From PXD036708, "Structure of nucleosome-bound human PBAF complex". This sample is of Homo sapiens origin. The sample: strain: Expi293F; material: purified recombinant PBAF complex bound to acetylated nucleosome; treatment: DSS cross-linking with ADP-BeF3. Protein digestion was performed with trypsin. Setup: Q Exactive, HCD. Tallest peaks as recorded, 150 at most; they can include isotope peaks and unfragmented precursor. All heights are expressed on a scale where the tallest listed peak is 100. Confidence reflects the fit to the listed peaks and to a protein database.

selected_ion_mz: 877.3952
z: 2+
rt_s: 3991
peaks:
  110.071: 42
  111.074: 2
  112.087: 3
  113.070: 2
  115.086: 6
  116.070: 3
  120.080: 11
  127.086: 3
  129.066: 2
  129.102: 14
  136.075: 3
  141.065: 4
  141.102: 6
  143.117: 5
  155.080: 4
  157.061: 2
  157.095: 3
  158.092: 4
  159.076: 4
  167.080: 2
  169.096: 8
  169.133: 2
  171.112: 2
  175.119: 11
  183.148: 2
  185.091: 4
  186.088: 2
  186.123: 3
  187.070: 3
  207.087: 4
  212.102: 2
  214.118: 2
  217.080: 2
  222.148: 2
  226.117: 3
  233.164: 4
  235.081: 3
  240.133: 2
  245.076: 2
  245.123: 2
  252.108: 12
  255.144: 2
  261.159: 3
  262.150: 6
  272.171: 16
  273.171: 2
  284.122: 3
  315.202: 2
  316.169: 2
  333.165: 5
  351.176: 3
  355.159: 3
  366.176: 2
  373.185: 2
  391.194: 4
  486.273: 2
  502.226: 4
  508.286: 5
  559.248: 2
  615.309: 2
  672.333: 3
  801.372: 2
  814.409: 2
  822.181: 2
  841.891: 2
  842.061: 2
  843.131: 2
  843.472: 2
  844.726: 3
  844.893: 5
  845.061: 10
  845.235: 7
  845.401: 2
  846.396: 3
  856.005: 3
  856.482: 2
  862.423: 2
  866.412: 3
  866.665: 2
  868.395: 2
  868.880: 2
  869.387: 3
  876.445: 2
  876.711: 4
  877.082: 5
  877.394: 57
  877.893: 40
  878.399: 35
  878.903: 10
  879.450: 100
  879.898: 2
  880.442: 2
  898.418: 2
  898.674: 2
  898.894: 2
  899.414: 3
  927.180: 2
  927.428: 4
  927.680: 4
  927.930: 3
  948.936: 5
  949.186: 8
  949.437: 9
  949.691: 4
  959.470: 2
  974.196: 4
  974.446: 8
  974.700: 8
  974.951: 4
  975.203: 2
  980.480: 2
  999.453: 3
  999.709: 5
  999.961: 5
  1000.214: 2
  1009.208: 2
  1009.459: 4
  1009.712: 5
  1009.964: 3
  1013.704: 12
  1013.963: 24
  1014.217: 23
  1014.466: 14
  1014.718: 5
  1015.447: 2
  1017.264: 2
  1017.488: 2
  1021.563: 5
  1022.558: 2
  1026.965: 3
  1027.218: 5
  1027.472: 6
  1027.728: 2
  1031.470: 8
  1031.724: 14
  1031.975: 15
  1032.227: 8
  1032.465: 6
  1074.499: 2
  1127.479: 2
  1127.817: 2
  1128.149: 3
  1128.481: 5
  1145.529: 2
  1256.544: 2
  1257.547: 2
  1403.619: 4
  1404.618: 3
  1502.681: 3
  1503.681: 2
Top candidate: HNVFQNDEFDVFSR, 0.99
Formula: C78H108N22O25 | Calculated monoisotopic mass: 1752.7856 Da | Measured neutral mass: 1752.776 Da | Residues the ladder does not order: H1-N2, N6-D7, E8-D10, V11-F12
Fragment matches:
* 877.394 = precursor++
* 110.071 = immonium H
* 877.893 = precursor++ isotope
* 878.399 = precursor++ 2nd isotope
* 252.108 = b2
* 175.119 = y1
* 120.080 = immonium F
* 878.903 = precursor++ 3rd isotope
* 262.150 = y2
* 1128.481 = y9
* 333.165 = b3-H2O
* 508.286 = y4
* 158.092 = y1-NH3
* 1403.619 = y11
* 351.176 = b3
* 1502.681 = y12
* 112.087 = immonium R-NH3
* 1404.618 = y11 isotope
* 235.081 = b2-NH3
* 899.414 = y7
* 869.387 = precursor-NH3++ isotope
* 245.123 = y2-NH3
* 868.880 = precursor-NH3++
* 1256.544 = y10
* 868.395 = precursor-H2O++
* 111.074 = immonium H isotope
* 1503.681 = y12 isotope
* 1257.547 = y10 isotope